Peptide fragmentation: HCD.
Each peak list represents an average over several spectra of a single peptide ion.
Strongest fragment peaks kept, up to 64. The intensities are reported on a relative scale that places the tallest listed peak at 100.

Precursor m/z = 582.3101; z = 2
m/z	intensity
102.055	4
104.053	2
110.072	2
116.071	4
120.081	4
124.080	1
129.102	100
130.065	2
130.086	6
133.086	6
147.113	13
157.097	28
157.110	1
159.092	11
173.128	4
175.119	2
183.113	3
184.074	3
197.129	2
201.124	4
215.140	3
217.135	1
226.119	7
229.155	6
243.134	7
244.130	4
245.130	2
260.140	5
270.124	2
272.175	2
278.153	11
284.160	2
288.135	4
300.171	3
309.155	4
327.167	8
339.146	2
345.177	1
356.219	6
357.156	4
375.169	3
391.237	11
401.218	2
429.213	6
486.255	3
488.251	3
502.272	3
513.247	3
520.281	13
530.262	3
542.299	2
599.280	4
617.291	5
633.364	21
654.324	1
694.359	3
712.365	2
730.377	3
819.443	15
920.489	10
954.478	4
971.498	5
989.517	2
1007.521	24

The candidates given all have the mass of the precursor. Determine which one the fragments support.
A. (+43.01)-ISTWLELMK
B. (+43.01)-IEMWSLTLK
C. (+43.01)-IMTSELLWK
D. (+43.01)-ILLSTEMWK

A, peptide (+43.01)-ISTWLELMK. b and y ions matched in the spectrum: 11 for A, 3 for B, 4 for C and 3 for D.

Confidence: 0.99
Annotated peaks: 102.055 imm(E) | 104.053 imm(M) | 129.102 a1+ | 130.086 y1-NH3+ | 147.113 y1+ | 157.097 b1+ | 159.092 imm(W) | 215.140 int. LE-CO | 217.135 int. LM-CO | 226.119 b2-H2O+ | 243.134 int. LE | 244.130 b2+ | 245.130 int. LM | 260.140 y2-H2O+ | 270.124 int. TW-H2O | 272.175 int. WL-CO | 278.153 y2+ | 288.135 int. TW | 300.171 int. WL | 327.167 b3-H2O+ | 345.177 b3+ | 356.219 int. LEL | 357.156 int. STW-H2O | 375.169 int. STW | 391.237 y3+ | 401.218 y6-H2O++ | 429.213 int. WLE | 488.251 int. STWL | 502.272 y4-H2O+ | 513.247 b4-H2O+ | 520.281 y4+ | 530.262 int. TWLE | 542.299 int. WLEL | 633.364 y5+ | 819.443 y6+ | 920.489 y7+ | 989.517 y8-H2O+ | 1007.521 y8+